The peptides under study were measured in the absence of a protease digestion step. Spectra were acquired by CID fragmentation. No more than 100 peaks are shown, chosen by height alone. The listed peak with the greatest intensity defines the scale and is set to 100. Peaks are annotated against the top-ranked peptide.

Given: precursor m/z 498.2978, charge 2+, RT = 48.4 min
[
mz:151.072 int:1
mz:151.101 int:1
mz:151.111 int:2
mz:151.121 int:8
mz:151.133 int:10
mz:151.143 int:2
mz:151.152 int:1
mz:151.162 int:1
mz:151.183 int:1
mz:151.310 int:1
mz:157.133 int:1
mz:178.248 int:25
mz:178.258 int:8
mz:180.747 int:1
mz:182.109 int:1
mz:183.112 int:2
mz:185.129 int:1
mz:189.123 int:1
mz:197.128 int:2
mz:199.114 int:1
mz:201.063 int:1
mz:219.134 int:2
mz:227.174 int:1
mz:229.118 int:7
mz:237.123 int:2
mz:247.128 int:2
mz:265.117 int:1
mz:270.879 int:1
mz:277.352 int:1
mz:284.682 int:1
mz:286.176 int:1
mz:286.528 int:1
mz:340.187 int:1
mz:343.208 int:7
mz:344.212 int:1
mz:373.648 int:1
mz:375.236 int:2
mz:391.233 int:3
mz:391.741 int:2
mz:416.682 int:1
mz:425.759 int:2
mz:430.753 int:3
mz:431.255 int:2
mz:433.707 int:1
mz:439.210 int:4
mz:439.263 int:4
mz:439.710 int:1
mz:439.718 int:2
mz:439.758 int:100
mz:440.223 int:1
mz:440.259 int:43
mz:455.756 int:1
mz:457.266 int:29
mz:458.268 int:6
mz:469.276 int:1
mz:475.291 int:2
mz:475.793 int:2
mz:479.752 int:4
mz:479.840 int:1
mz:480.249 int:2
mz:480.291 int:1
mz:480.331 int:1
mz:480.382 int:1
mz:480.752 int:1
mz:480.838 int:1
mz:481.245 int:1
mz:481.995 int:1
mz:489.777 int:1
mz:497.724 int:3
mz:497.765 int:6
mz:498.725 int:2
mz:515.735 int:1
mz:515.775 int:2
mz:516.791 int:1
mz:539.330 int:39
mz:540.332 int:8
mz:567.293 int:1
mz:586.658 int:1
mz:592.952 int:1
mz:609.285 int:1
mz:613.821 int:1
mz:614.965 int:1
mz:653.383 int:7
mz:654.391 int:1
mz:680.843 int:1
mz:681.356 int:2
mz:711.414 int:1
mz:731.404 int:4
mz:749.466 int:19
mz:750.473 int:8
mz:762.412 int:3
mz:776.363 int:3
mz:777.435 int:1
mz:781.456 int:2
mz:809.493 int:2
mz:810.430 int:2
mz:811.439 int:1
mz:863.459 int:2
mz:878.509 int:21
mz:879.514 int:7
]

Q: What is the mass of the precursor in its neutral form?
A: It comes to 994.581 Da, via (m/z − 1.00728) × 2.

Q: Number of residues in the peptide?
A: Length: 9 residues.

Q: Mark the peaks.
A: 247.13 (y2), 457.27 (y4), 653.38 (y6), 809.49 (y7), 343.21 (b3), 539.33 (b5), 749.47 (b7), 375.24 (b7++), 878.51 (b8), 439.76 (b8++), 229.12 (y2-H2O), 430.75 (b8-H2O++), 197.13 (int PV), 340.19 (int PLE), 344.21 (b3 13C), 431.26 (b8-H2O++ 13C), 440.26 (b8++ 13C), 458.27 (y4 13C), 540.33 (b5 13C), 654.39 (y6 13C), 750.47 (b7 13C), 879.51 (b8 13C)

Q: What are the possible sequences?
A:
1. SVRPVPLEV (0.99)